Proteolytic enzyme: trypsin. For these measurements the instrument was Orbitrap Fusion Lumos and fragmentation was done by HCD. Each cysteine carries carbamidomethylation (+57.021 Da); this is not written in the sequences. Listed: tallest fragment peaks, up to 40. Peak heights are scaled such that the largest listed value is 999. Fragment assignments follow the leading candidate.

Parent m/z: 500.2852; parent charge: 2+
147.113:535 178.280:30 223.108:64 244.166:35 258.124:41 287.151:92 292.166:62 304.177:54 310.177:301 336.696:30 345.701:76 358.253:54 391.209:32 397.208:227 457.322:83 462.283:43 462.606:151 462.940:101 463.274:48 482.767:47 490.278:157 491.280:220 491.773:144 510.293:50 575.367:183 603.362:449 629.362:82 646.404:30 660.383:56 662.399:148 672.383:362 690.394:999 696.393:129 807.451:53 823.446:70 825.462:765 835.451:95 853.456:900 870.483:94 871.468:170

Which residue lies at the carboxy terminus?
Lysine [K].

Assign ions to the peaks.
{"147.11": "y1", "310.18": "y2", "397.21": "y3", "510.29": "y4", "696.39": "y6", "304.18": "b2", "391.21": "b3", "490.28": "b4", "603.36": "b5", "690.39": "b6", "345.70": "b6++", "853.46": "b7", "292.17": "y2-H2O", "287.15": "b2-NH3", "672.38": "b6-H2O", "336.70": "b6-H2O++", "835.45": "b7-H2O", "462.28": "a4", "575.37": "a5", "662.40": "a6", "825.46": "a7", "491.28": "parent-H2O++", "491.77": "parent-NH3++"}

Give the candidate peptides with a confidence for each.
  FRSVISYK - 0.99

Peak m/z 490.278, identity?
What appears at m/z 490.278 is b4, namely the first 4 residues (FRSV), charge 1+.

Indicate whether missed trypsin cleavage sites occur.
1, namely after R2.

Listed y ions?
y1, y2, y3, y4 and y6.